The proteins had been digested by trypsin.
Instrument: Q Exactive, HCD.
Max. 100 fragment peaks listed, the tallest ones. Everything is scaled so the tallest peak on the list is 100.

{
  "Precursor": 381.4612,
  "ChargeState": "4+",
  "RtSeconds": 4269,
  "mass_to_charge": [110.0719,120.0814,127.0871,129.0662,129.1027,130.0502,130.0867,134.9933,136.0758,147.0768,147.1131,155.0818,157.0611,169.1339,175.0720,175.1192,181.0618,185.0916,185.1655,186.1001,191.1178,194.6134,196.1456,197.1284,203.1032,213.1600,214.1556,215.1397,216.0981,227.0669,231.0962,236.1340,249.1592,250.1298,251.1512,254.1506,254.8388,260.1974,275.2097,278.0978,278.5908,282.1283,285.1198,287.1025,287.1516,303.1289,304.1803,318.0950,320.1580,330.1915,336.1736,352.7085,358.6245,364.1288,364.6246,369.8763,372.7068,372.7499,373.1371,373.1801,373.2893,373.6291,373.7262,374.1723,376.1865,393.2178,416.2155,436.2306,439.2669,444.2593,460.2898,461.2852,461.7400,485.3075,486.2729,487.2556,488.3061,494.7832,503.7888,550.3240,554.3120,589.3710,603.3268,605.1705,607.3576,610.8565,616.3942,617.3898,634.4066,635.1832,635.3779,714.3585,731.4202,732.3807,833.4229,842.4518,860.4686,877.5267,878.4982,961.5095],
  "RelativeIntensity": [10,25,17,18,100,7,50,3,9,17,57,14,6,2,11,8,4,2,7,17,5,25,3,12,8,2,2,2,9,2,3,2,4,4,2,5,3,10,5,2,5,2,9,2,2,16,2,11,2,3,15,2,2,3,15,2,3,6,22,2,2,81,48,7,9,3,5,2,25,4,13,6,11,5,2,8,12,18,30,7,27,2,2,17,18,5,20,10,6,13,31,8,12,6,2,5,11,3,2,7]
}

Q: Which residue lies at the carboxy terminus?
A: Lysine (K).

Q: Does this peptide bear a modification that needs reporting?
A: The answer is no.

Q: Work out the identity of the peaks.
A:
m/z 147.1131: y1 +K
m/z 275.2097: y2 +K
m/z 254.8388: y6³⁺
m/z 877.5267: y7 +D
m/z 439.2669: y7²⁺
m/z 503.7888: y8²⁺ +E
m/z 554.3120: y9²⁺ +T
m/z 369.8763: y9³⁺
m/z 610.8565: y10²⁺ +I
m/z 175.0720: b2 +SS
m/z 303.1289: b3 +Q
m/z 416.2155: b4 +I
m/z 129.1027: y1-H2O
m/z 130.0867: y1-NH3
m/z 494.7832: y8-H2O²⁺
m/z 157.0611: b2-H2O
m/z 285.1198: b3-H2O
m/z 147.0768: a2
m/z 120.0814: imm(F)

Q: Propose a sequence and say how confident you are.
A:
- SSQITEDFRALKK	99%

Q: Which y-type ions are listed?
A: y1, y2, y6, y7, y8, y9 and y10.

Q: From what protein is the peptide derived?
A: Acyl-CoA 6-desaturase (Fads2, Q9Z0R9), residues 106 to 118.

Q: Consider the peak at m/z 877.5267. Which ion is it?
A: The peak at m/z 877.5267 belongs to y7, i.e. the last 7 residues (DFRALKK), charge 1+.